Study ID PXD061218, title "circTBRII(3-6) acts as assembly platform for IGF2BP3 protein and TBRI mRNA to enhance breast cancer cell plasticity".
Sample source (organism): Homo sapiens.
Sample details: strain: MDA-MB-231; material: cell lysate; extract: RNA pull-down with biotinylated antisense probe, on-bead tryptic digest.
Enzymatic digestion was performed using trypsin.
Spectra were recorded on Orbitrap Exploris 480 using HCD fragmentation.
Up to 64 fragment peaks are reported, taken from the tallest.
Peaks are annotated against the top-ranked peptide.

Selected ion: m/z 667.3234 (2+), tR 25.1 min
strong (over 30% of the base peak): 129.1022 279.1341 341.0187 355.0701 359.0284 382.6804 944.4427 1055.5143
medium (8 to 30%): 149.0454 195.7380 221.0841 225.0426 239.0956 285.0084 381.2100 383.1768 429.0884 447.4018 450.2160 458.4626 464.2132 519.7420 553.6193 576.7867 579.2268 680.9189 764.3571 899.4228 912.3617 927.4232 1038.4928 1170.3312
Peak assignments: 279.1341: y2; 1055.5143: b9; 382.6804: b7^2; 927.4232: b8; 899.4228: a8; 764.3571: b7; 464.2132: b8^2; 576.7867: b10^2; 519.7420: b9-NH3^2; 1038.4928: b9-NH3
Call: RGGHQNNYKPY
Confidence in the match: high
Calculated monoisotopic mass: 1332.6323 Da | Mass error: -0.1 ppm | Share of listed intensity explained: 39% | From protein: Heterogeneous nuclear ribonucleoprotein A/B (HNRNPAB, Q99729) | Species: Homo sapiens | Order not fixed by the main ion series: R1-N7